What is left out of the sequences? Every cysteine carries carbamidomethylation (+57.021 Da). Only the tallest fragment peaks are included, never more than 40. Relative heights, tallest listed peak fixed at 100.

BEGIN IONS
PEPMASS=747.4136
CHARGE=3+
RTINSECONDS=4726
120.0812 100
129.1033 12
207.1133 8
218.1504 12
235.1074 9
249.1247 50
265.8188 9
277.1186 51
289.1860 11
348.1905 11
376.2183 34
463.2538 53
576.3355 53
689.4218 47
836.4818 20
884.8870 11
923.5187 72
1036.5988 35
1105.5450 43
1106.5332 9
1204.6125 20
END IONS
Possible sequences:
1) FESGDVKATVAVLSFILSSAAK [0.99]
Elemental formula: C102H166N24O32
Monoisotopic mass: 2239.2100 Da
Precursor mass error: +4.0 ppm
Backbone bonds with an ion: 11 of 21
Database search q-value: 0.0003
Observed mass: 2239.219 Da
Explained peaks: y2 (218.1504) | y3 (289.1860) | y4 (376.2183) | y5 (463.2538) | y6 (576.3355) | y7 (689.4218) | y8 (836.4818) | y9 (923.5187) | y10 (1036.5988) | b2 (277.1186) | b11 (1105.5450) | b12 (1204.6125) | y1-H2O (129.1033) | a2 (249.1247) | internal SF-CO (207.1133) | internal SF (235.1074) | internal LSF (348.1905) | immonium F (120.0812)

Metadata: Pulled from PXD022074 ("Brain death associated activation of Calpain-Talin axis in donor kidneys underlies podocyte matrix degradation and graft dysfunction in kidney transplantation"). Taxonomy: Homo sapiens. The sample: run type: fraction series; material: kidney cortex biopsy, pooled; fraction: gel slice 20. Digestion protease: trypsin. Spectrometer: Q Exactive HF.